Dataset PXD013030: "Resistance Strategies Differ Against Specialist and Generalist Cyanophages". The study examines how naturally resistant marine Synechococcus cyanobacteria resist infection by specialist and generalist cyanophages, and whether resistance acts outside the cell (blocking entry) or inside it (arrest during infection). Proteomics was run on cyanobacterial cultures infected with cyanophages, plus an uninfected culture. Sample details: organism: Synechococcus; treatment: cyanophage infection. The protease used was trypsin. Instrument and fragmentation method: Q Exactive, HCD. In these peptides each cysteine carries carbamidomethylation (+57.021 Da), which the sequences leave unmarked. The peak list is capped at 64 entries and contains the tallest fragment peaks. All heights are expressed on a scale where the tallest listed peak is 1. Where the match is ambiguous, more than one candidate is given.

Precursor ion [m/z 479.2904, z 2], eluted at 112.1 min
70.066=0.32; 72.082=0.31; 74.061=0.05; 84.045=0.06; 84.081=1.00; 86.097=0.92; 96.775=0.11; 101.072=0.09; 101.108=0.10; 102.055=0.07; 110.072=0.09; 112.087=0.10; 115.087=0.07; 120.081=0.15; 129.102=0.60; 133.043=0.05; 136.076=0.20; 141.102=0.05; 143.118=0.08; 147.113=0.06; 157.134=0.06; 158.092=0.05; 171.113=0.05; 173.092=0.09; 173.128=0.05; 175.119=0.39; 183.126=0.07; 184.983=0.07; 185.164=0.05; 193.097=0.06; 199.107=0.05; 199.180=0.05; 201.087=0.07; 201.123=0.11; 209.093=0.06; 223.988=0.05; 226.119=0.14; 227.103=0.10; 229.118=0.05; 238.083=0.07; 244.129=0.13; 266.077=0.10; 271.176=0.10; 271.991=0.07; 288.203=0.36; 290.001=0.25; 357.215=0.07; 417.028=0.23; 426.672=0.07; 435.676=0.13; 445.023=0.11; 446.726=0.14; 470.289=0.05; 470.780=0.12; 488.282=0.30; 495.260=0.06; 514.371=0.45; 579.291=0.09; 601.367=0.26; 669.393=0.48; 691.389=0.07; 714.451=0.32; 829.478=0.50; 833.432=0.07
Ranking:
#1 KDLIAEIR (99%)
Modified residues: none | Formula: C42H76N12O13 | Calculated mass: 956.5655 Da | Precursor error: +0.8 ppm | Explained intensity: 47% | Bond coverage: 6 of 7 | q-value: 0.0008 | Observed mass: 956.566 Da | Cleavage: one end was not made by the enzyme | Order not fixed by the main ion series: A5-E6
Matched peaks: immonium E-H2O = 84.045; immonium K-NH3 = 84.081; immonium L/I = 86.097; a1 = 101.108; immonium E = 102.055; immonium R-NH3 = 112.087; y1-NH3 = 158.092; y1 = 175.119; b2-H2O = 226.119; b2-NH3 = 227.103; b2 = 244.129; y2 = 288.203; b3 = 357.215; precursor-NH3(2+) = 470.780; y4 = 488.282; y5 = 601.367; y6 = 714.451; y7 = 829.478